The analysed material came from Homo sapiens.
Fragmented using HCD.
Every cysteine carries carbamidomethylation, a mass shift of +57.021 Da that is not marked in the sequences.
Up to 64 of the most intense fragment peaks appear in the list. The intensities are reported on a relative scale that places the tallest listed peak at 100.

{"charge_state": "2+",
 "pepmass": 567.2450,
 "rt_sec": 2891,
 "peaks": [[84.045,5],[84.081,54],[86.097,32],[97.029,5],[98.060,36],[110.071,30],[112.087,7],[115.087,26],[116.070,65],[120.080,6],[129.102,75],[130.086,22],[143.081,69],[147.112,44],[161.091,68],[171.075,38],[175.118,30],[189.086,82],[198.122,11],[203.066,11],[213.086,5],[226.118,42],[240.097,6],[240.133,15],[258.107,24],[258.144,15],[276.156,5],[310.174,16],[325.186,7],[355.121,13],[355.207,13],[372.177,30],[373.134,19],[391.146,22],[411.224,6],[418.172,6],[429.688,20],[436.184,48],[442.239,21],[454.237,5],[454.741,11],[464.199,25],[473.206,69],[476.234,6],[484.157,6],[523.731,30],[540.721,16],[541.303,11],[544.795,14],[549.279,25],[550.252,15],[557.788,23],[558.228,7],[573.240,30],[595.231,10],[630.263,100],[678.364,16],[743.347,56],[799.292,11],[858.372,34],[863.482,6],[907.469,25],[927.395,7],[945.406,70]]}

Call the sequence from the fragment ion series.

With m/z 567.2450 and charge 2+, the precursor has a neutral mass of 1132.475 Da.

y series, read from the C-terminus, beginning at water plus a proton (19.018):
y1 147.112: +128.094 = K
y2 276.156: +129.044 = E
y3 436.184: +160.028 = C(+57.02)
y4 573.240: +137.056 = H
y5 630.263: +57.023 = G
y6 743.347: +113.084 = L/I
y7 858.372: +115.025 = D
y8 945.406: +87.034 = S
End of the y ladder to MH+: 188.08 = a gap consistent with G + M, or S + T

With a proton (1.007) as the starting point, the b ladder from the N-terminus reads:
b2 189.086: +188.079 = a gap consistent with G + M, or S + T
b4 391.146: +202.060 = a gap consistent with A + M, or D + S

Sequence with mass gaps: {188.079}SDLGHCEK. Each L may be isoleucine.

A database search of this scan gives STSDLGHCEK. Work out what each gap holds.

- ST: calculated 188.080, observed 188.079
Calculated mass 1132.482 Da; observed 1132.475 Da.

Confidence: 0.99
Fragment matches: 147.112 (y1) | 276.156 (y2) | 436.184 (y3) | 573.240 (y4) | 630.263 (y5) | 743.347 (y6) | 372.177 (y6^2) | 858.372 (y7) | 429.688 (y7^2) | 945.406 (y8) | 473.206 (y8^2) | 523.731 (y9^2) | 189.086 (b2) | 391.146 (b4) | 129.102 (y1-H2O) | 130.086 (y1-NH3) | 258.144 (y2-H2O) | 418.172 (y3-H2O) | 927.395 (y8-H2O) | 464.199 (y8-H2O^2) | 171.075 (b2-H2O) | 258.107 (b3-H2O) | 373.134 (b4-H2O) | 161.091 (a2) | 203.066 (SD internal) | 484.157 (GHCE internal) | 84.045 (imm E-H2O) | 84.081 (imm K-NH3) | 86.097 (imm L/I) | 110.071 (imm H)